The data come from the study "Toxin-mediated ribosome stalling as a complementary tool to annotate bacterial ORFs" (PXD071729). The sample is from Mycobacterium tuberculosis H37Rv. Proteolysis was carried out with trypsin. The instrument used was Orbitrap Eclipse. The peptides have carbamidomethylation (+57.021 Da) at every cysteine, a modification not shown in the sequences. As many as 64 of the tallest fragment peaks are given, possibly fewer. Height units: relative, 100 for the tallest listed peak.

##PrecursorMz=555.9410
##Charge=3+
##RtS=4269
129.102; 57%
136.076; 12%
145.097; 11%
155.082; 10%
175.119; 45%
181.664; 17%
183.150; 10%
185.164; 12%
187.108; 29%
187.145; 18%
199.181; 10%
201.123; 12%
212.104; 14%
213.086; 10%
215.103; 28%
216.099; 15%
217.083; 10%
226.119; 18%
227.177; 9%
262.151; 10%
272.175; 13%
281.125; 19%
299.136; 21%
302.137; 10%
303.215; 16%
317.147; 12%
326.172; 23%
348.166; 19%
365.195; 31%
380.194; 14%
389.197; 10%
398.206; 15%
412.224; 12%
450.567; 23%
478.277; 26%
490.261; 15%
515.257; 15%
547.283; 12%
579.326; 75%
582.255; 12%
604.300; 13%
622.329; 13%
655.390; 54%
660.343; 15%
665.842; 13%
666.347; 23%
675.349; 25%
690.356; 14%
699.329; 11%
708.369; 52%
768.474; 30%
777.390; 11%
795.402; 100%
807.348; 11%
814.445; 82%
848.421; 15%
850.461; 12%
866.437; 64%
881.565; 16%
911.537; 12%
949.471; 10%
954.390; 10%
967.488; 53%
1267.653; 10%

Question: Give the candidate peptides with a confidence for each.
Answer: VDSPGGSVTASETIW(+3.99)R, probability 0.90

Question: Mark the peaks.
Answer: y1 175.119 | y2 365.195 | y3 478.277 | y4 579.326 | y5 708.369 | y6 795.402 | y6++ 398.206 | y7 866.437 | y8 967.488 | b2 215.103 | b3 302.137 | b8 699.329 | y2-NH3 348.166 | y5-H2O 690.356 | y6-H2O 777.390 | y6-H2O++ 389.197 | y7-H2O 848.421 | y8-H2O 949.471 | b7-H2O 582.255 | a2 187.108 | PG internal 155.082 | VT internal 201.123 | PGG internal 212.104 | SE internal 217.083 | SPGG internal 299.136